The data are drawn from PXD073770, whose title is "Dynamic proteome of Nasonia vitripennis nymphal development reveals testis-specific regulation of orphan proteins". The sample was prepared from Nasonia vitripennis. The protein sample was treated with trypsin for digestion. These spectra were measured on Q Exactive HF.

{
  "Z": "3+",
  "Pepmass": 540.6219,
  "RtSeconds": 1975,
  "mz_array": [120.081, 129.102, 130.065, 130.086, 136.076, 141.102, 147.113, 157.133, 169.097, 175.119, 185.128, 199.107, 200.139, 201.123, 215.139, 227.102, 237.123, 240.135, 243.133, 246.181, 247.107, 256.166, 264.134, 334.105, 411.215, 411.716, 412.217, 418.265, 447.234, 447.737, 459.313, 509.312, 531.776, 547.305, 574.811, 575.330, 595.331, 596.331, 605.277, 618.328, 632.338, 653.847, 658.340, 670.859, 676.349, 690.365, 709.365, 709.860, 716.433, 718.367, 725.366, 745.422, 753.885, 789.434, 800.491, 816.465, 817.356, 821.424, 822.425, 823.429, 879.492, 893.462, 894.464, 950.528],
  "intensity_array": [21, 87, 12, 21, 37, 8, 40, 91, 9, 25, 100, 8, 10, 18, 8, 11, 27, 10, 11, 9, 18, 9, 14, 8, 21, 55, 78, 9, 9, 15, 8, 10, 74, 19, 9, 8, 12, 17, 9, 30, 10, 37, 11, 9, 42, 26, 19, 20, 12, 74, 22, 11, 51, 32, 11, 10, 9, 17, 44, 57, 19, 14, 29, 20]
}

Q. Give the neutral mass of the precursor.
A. 1618.844 Da, which is the difference m/z − 1.00728 multiplied by 3.

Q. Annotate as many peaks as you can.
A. 175.12 is y(1) | 459.31 is y(3) | 574.81 is y(9) 2+ | 618.33 is y(10) 2+ | 653.85 is y(11) 2+ | 718.37 is y(12) 2+ | 753.89 is y(13) 2+ | 185.13 is b(2) | 709.37 is y(12)-H2O 2+ | 709.86 is y(12)-NH3 2+ | 157.13 is a(2) | 120.08 is immonium F

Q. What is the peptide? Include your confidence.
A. LAEASALQFDDKRR, probability 99%
Likely also present: QYLEETAVK [z=2] - 147.11 is y(1) | 246.18 is y(2) | 418.27 is y(4) | 547.31 is y(5) | 676.35 is y(6) | 789.43 is y(7)